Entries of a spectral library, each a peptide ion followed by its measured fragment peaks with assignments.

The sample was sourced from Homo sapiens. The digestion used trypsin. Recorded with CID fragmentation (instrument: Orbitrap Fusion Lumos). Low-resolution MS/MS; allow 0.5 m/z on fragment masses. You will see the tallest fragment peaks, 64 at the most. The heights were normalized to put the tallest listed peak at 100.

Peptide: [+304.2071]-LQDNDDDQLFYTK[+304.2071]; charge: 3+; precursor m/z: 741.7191
281.1 (I=6); 418.4 (I=4) = b1; 451.4 (I=36) = y1
452.3 (I=7) = y1 13C; 488.2 (I=3) = y5++; 503.2 (I=4)
504.2 (I=5); 508.4 (I=7); 520.2 (I=4)
536.5 (I=4); 551.7 (I=5); 552.4 (I=43) = y2
553.4 (I=12) = y2 13C; 560.7 (I=6) = b7++; 576.9 (I=6)
593.4 (I=4); 602.9 (I=3); 616.0 (I=7)
625.0 (I=22) = b8++; 626.2 (I=5); 635.5 (I=5)
658.4 (I=4); 659.4 (I=11); 672.2 (I=4)
681.5 (I=100) = b9++; 682.5 (I=3); 684.2 (I=5)
685.2 (I=6); 687.8 (I=3); 691.9 (I=13)
697.4 (I=6) = y3-H2O; 701.1 (I=5); 705.6 (I=4)
706.9 (I=10); 709.6 (I=12); 710.4 (I=10)
715.3 (I=38) = y3; 716.6 (I=11) = y9-NH3++; 719.0 (I=4)
720.6 (I=4); 723.7 (I=5); 725.3 (I=4)
726.3 (I=5); 727.4 (I=8); 729.9 (I=22)
733.0 (I=23); 734.9 (I=4); 735.9 (I=12) = p-H2O+++
755.2 (I=50) = b10++; 756.8 (I=3); 798.5 (I=9)
799.6 (I=7); 800.5 (I=6); 836.3 (I=25) = b11++
837.0 (I=36); 838.3 (I=3); 844.5 (I=7) = y4-H2O
862.4 (I=12) = y4; 863.4 (I=5) = y4 13C; 878.0 (I=8) = b12-H2O++
887.2 (I=57) = b12++; 1015.0 (I=4); 1361.6 (I=5) = b9
1362.6 (I=3) = b9 13C
Certainty: 99%

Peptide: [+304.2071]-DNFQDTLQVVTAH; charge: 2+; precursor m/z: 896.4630
328.2 (I=17) = y3; 420.4 (I=11) = b1; 499.1 (I=7)
505.0 (I=9); 513.5 (I=24); 561.2 (I=52)
570.3 (I=30); 634.3 (I=12); 681.4 (I=7) = b3
682.4 (I=10); 683.3 (I=25); 684.0 (I=100)
719.3 (I=7); 733.5 (I=7); 760.3 (I=13)
774.9 (I=22); 783.7 (I=16); 798.8 (I=10)
803.0 (I=7); 809.4 (I=6) = b4; 810.4 (I=31)
816.4 (I=13); 817.8 (I=8); 854.6 (I=9)
856.1 (I=9); 861.8 (I=8); 865.0 (I=31)
865.8 (I=7); 868.4 (I=10) = y8; 869.5 (I=16)
870.3 (I=7); 874.0 (I=16); 874.9 (I=9)
878.7 (I=10); 880.8 (I=9); 885.2 (I=7)
888.0 (I=74); 889.2 (I=13); 924.5 (I=25) = b5
925.5 (I=25); 1008.4 (I=7) = b6-NH3; 1026.3 (I=10)
1045.6 (I=10); 1138.6 (I=19) = b7; 1139.8 (I=23)
1266.7 (I=17) = b8; 1267.6 (I=20); 1365.7 (I=7) = b9
1366.6 (I=28); 1373.6 (I=10); 1464.8 (I=6) = b10
1465.7 (I=55); 1466.7 (I=10); 1548.8 (I=7) = b11-NH3
1566.8 (I=20); 1619.8 (I=42) = b12-NH3; 1620.8 (I=17) = b12-NH3 13C
1632.9 (I=16); 1633.9 (I=8); 1635.0 (I=8)
1635.7 (I=9); 1636.7 (I=6); 1637.9 (I=48)
1638.8 (I=15)
Certainty: 99%